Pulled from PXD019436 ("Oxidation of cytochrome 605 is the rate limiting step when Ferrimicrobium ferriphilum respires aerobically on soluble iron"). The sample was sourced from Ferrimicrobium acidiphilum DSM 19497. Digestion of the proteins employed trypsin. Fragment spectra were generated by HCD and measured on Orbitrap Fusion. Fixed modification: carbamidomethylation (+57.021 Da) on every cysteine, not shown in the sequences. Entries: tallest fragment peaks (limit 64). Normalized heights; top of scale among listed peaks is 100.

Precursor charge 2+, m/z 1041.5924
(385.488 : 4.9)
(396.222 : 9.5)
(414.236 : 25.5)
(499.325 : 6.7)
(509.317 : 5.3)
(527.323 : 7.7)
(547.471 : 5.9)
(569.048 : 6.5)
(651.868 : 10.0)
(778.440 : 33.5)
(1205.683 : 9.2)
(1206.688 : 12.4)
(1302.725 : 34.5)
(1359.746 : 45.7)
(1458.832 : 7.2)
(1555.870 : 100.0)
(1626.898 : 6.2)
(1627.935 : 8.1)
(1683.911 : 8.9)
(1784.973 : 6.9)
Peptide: LAITGAPVGPPLFTSMAILGR
Conf.: fairly confident, 90%
Next best: -
Theoretical neutral mass: 2081.1707 Da; Mass error: -0.2 ppm; Intensity explained: 81%; Bonds covered: 8 of 20; Protein match: Glutamate--tRNA ligase (gltX, A0A0D8FW12); Taxon: Ferrimicrobium acidiphilum; Precursor neutral mass: 2081.170 Da; Order taken from the database: L1-I3, P11-R21
Interpreted peaks: a6 = 499.325; b6 = 527.323; y12(2+) = 651.868; y15(2+) = 778.440; y11 = 1205.683; y11 iso1 = 1206.688; y12 = 1302.725; y13 = 1359.746; y14 = 1458.832; y15 = 1555.870; y16 = 1626.898; y17 = 1683.911; y18 = 1784.973